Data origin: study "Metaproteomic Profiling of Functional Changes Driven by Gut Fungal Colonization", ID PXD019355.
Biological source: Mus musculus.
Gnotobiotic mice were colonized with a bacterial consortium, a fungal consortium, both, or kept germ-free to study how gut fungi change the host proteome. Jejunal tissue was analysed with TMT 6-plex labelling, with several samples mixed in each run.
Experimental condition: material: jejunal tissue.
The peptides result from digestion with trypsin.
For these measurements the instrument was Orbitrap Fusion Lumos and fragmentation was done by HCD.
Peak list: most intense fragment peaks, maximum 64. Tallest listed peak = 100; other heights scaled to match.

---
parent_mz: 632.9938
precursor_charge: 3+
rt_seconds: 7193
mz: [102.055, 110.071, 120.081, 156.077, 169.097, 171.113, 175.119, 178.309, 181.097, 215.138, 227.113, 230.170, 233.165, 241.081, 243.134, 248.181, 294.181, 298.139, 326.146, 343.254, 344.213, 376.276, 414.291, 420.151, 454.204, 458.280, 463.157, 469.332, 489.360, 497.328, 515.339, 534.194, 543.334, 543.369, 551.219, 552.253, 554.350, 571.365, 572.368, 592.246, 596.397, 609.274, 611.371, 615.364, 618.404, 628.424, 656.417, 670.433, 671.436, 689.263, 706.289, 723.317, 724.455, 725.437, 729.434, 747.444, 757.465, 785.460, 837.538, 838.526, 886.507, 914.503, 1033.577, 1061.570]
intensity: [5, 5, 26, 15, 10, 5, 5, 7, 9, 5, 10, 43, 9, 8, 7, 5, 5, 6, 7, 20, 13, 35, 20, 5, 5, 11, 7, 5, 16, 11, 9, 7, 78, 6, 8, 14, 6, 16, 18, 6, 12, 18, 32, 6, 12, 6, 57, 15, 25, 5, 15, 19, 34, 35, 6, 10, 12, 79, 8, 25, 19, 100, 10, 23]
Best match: (+229.16)-LAELEEFINGPNNAH
Confidence in the match: confident, 99%
Runners-up: none
Mass error: +0.8 ppm
Intensity explained: 57%
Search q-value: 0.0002
Measured neutral mass: 1895.960 Da
Termini: one end was not made by the enzyme
Peak labels:
102.055,immonium E
110.071,immonium H
120.081,immonium F
156.077,y1
215.138,internal-EL-CO
227.113,y2
230.170,whole tag
243.134,internal-EL
326.146,internal-PNN
343.254,b1
414.291,b2
515.339,a3
543.334,b3
552.253,y5
592.246,y6-NH3
609.274,y6
628.424,a4
656.417,b4
706.289,y7-NH3
723.317,y7
757.465,a5
785.460,b5
886.507,a6
914.503,b6
1033.577,a7
1061.570,b7